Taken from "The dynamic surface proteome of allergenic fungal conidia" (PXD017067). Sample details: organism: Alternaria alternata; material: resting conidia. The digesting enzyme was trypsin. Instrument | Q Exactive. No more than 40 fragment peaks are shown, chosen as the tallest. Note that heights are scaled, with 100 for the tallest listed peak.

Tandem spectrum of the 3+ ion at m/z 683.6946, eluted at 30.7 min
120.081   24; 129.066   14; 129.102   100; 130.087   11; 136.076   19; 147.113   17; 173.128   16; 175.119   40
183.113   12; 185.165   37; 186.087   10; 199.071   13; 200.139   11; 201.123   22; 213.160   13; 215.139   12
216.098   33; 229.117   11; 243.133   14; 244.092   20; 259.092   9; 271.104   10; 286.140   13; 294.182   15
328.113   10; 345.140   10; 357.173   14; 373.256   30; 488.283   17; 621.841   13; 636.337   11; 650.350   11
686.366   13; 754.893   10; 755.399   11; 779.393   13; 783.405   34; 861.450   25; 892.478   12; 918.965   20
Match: VLDGVGHEVAIERADDVVR
Certainty: confident, 99%
Molecular formula: C87H145N27O30
Intensity explained: 37%
Bonds covered: 9 of 18
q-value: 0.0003
Source protein: AB hydrolase-1 domain-containing protein (AA0117_g11140, A0A4Q4N2V0)
Order taken from the database: V1-L2, G4-V5, V9-D15
Annotation:
120.081   24 [unknown]; 129.066   14 [unknown]; 129.102   100 [unknown]; 130.087   11 [unknown]; 136.076   19 [unknown]; 147.113   17 [unknown]; 173.128   16 [unknown]; 175.119   40 [y1]
183.113   12 [unknown]; 185.165   37 [a2]; 186.087   10 [unknown]; 199.071   13 [unknown]; 200.139   11 [unknown]; 201.123   22 [unknown]; 213.160   13 [b2]; 215.139   12 [unknown]
216.098   33 [unknown]; 229.117   11 [unknown]; 243.133   14 [unknown]; 244.092   20 [unknown]; 259.092   9 [unknown]; 271.104   10 [unknown]; 286.140   13 [int LDG]; 294.182   15 [unknown]
328.113   10 [unknown]; 345.140   10 [unknown]; 357.173   14 [unknown]; 373.256   30 [y3]; 488.283   17 [y4]; 621.841   13 [y11^2]; 636.337   11 [unknown]; 650.350   11 [unknown]
686.366   13 [y12^2]; 754.893   10 [y13^2]; 755.399   11 [y13^2 13C]; 779.393   13 [unknown]; 783.405   34 [y14^2]; 861.450   25 [y16^2]; 892.478   12 [unknown]; 918.965   20 [y17^2]
Likely interfering peptide: TNEELEEQVFK, charge 2, m/z 683.33; its peaks: 147.113 (y1); 216.098 (b2); 294.182 (y2); 345.140 (b3); 650.350 (y5); 779.393 (y6); 892.478 (y7)